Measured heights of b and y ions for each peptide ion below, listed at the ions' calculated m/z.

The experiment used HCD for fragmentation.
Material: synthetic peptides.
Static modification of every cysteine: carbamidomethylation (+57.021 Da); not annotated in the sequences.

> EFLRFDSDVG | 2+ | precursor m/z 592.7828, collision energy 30
175.108	180	y2
277.118	50	b2
505.733	20	b8²⁺
546.303	30	b4
795.363	20	y7
808.399	50	b6
895.431	30	b7
908.447	50	y8
1010.458	999	b8

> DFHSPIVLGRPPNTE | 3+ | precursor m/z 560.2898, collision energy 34
148.060	400	y1
244.100	20	b4²⁺
249.108	210	y2
263.103	20	b2
292.627	40	b5²⁺
349.169	20	b6²⁺
398.703	20	b7²⁺
400.162	420	b3
442.235	30	y8²⁺
460.204	40	y4
487.194	639	b4
491.769	20	y9²⁺
557.257	350	y5
561.806	90	b10²⁺
584.246	160	b5
697.330	689	b6
713.358	50	y6
715.881	60	b13²⁺
766.404	30	b14²⁺
770.379	999	y7
796.399	330	b7
883.463	699	y8
982.532	130	y9

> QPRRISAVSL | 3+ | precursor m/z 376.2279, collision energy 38
132.102	999	y1
219.134	390	y2
269.664	160	b4²⁺
318.202	30	y3
326.206	60	b5²⁺
369.722	470	b6²⁺
373.232	30	y7²⁺
405.241	619	b7²⁺
454.775	170	b8²⁺
498.291	50	b9²⁺
538.321	20	b4
589.356	60	y6
738.437	80	b6
809.474	120	b7
908.542	20	b8

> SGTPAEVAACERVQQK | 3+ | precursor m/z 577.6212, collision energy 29
145.061	30	b2
147.113	30	y1
246.108	111	b3
275.171	20	y2
509.759	50	y8²⁺
545.277	141	y9²⁺
594.811	182	y10²⁺
658.399	20	y5
659.333	373	y11²⁺
694.851	353	y12²⁺
743.378	999	y13²⁺
787.442	10	y6
793.901	30	y14²⁺
822.412	20	y15²⁺
947.473	30	y7
1018.510	30	y8
1089.547	50	y9
1188.615	10	y10

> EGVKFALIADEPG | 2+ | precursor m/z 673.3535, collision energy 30
173.092	999	y2
187.071	40	b2
302.135	10	y3
429.758	10	b8²⁺
488.199	10	y5
561.303	20	b5
632.340	40	b6
745.424	90	b7
858.508	90	b8
929.545	40	b9
1044.572	70	b10
1173.615	140	b11

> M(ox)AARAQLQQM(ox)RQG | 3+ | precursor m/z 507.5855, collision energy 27
219.080	140	b2
318.150	100	y5²⁺
323.160	509	b6²⁺
360.199	150	y3
379.703	310	b7²⁺
382.179	110	y6²⁺
438.721	90	y7²⁺
443.732	250	b8²⁺
507.761	130	b9²⁺
616.320	100	y10²⁺
635.293	999	y5
645.314	529	b6
651.838	789	y11²⁺
659.329	100	b11²⁺
687.357	609	y12²⁺
758.398	440	b7
763.352	430	y6
876.436	90	y7
886.456	110	b8

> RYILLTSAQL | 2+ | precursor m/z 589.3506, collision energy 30
132.102	150	y1
260.160	320	y2
320.172	20	b2
330.216	190	b5²⁺
331.198	50	y3
380.739	120	b6²⁺
418.230	30	y4
424.255	10	b7²⁺
433.256	140	b3
459.774	30	b8²⁺
519.277	60	y5
523.803	20	b9²⁺
546.340	519	b4
659.424	909	b5
760.472	599	b6
847.504	649	b7
918.541	999	b8
1046.599	350	b9

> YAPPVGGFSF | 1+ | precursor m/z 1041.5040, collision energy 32
235.108	20	b2
253.118	10	y2
429.213	10	b4
585.303	10	b6
642.325	70	b7
710.351	120	y7
789.393	60	b8
807.404	999	y8

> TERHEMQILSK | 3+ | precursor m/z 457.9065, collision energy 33
147.113	300	y1
231.098	30	b2
234.145	410	y2
262.632	120	b4²⁺
327.154	340	b5²⁺
347.229	190	y3
387.199	110	b3
392.674	180	b6²⁺
456.703	999	b7²⁺
460.313	110	y4
513.245	270	b8²⁺
524.258	230	b4
569.787	30	b9²⁺
588.372	80	y5
613.303	20	b10²⁺
635.832	60	y10²⁺
653.300	180	b5
719.412	80	y6
784.341	160	b6
848.455	20	y7
912.399	170	b7
1025.483	60	b8

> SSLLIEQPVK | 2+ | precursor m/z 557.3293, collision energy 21
147.113	140	y1
175.071	90	b2
288.155	410	b3
343.234	140	y3
401.239	460	b4
413.755	40	y7²⁺
470.297	320	y8²⁺
471.293	110	y4
513.813	20	y9²⁺
514.324	190	b5
600.335	569	y5
643.366	50	b6
713.419	999	y6
771.425	60	b7
826.503	599	y7
939.587	120	y8
967.546	80	b9